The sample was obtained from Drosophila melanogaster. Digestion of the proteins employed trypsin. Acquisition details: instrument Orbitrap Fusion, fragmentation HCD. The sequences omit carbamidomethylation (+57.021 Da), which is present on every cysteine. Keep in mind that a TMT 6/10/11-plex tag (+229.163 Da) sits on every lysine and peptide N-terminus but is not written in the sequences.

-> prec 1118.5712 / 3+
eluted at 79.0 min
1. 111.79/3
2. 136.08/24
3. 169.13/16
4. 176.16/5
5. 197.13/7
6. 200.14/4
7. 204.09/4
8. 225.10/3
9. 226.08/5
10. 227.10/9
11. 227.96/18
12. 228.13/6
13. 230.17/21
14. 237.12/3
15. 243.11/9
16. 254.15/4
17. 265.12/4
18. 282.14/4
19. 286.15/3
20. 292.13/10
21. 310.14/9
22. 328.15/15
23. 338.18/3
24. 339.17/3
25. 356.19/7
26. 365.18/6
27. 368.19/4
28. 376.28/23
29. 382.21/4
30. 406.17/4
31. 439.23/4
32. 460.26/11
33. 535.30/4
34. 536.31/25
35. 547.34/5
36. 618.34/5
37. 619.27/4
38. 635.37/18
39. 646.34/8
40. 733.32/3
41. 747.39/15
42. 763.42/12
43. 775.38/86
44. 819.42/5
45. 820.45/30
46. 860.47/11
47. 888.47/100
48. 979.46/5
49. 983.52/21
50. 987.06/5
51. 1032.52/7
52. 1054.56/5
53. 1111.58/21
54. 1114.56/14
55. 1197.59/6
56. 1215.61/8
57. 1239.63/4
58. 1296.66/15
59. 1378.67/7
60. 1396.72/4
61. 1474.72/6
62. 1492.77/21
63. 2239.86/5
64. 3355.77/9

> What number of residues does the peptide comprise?
Length: 25 residues.

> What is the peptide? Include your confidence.
TEWEIPETYQNLQPVGQGAYGQVCK
Match probability: 0.99

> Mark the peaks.
y1 376.28, y2 536.31, y3 635.37, y5 820.45, y6 983.52, y7 1054.56, y8 1111.58, y9 1239.63, y10 1296.66, y12 1492.77, b2 460.26, b3 646.34, b4 775.38, b5 888.47, b7 1114.56, b8 1215.61, b9 1378.67, b8-H2O 1197.59, a3 618.34, a4 747.39, a5 860.47, internal PV-CO 169.13, internal PV 197.13, internal NL-CO 200.14, internal PE 227.10, internal NL 228.13, internal TY-CO 237.12, internal QN 243.11, internal PVG 254.15, internal TY 265.12, internal YQ 292.13, internal PET-H2O 310.14, internal PET 328.15, internal QNL 356.19, internal QPVG 382.21, internal YQN 406.17, internal PVGQG 439.23, internal PETYQ 619.27, internal PETYQN 733.32, imm. Y 136.08, intact tag 230.17

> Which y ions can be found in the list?
y1, y2, y3, y5, y6, y7, y8, y9, y10 and y12.

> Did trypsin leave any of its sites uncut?
No missed cleavages.

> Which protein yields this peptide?
Mitogen-activated protein kinase p38b (p38b, O61443), residues 16 to 40.